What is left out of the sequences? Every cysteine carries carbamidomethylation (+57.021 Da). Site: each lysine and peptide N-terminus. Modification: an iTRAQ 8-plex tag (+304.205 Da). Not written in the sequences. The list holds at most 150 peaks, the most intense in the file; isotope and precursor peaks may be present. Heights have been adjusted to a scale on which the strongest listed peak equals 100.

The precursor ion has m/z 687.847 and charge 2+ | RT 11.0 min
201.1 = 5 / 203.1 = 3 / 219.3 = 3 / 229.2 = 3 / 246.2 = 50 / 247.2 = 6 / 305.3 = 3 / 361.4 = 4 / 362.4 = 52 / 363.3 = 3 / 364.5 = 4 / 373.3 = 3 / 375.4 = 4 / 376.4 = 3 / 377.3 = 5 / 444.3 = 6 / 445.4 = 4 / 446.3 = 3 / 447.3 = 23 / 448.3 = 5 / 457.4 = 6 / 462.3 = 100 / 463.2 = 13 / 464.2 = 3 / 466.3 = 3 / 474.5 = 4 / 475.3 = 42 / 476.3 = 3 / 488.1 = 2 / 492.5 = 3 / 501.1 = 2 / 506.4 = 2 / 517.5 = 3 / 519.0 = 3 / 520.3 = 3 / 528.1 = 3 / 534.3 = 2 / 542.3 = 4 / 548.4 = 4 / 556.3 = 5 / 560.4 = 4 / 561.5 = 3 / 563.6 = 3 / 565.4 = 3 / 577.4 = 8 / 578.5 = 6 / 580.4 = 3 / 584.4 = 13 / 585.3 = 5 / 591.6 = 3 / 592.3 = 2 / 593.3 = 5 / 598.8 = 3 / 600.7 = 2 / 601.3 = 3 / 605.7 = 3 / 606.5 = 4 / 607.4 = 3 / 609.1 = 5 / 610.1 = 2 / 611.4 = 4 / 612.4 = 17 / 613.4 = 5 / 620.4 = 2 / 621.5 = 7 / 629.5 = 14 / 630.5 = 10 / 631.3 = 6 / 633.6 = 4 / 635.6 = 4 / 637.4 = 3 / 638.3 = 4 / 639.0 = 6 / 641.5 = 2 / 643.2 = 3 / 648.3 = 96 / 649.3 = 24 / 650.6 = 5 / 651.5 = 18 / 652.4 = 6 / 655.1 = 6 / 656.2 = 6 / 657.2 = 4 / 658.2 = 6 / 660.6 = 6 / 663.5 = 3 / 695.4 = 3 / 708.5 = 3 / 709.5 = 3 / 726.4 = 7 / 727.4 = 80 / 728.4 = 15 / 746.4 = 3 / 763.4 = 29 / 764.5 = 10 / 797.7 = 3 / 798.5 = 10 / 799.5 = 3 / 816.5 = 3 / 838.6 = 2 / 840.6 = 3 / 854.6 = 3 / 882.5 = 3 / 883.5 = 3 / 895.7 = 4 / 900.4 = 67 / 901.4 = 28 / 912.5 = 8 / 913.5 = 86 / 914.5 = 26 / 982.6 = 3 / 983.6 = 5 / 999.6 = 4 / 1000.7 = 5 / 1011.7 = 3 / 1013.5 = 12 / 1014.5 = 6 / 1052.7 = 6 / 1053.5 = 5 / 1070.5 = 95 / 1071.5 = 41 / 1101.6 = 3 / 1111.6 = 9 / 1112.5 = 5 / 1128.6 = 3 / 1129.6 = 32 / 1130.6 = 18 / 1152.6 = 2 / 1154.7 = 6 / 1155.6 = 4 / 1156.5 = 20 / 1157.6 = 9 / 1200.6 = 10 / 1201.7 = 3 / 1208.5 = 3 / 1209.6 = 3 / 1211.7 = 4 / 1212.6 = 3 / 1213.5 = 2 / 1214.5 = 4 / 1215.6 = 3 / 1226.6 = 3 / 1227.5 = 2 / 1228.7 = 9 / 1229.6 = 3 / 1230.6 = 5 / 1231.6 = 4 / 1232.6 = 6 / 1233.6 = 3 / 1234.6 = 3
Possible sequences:
- GIHDADSEAR (confident)
Modifications: only the fixed ones | Elemental formula: C49[13C]7H91N18[15N]O21 | Monoisotopic mass: 1373.6842 Da | Share of listed intensity explained: 60% | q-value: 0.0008 | Protein: Cytoplasmic linker associated protein 1 (Clasp1, F1LNQ9) | Residues: 494-503
Identified fragments: 246.2 is y2; 462.3 is y4; 577.4 is y5; 648.3 is y6; 763.4 is y7; 900.4 is y8; 1013.5 is y9; 362.4 is b1; 475.3 is b2; 612.4 is b3; 727.4 is b4; 798.5 is b5; 913.5 is b6; 1129.6 is b8; 1200.6 is b9; 229.2 is y2-NH3; 444.3 is y4-H2O; 746.4 is y7-NH3; 882.5 is y8-H2O; 457.4 is b2-H2O; 1111.6 is b8-H2O; 447.3 is a2; 584.4 is a3; 363.3 is b1 13C; 463.2 is y4 13C; 476.3 is b2 13C; 613.4 is b3 13C; 649.3 is y6 13C; 728.4 is b4 13C; 764.5 is y7 13C; 799.5 is b5 13C; 901.4 is y8 13C; 914.5 is b6 13C; 1014.5 is y9 13C; 1112.5 is b8-H2O 13C; 1130.6 is b8 13C; 1201.7 is b9 13C

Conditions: The analysed material came from Rattus rattus. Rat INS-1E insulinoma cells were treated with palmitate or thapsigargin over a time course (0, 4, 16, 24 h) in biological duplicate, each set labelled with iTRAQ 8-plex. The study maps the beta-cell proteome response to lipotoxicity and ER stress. Protease used: trypsin. MS/MS on LTQ Orbitrap Velos, fragmentation by CID. Fragment masses are of low resolution, good to about 0.5 m/z.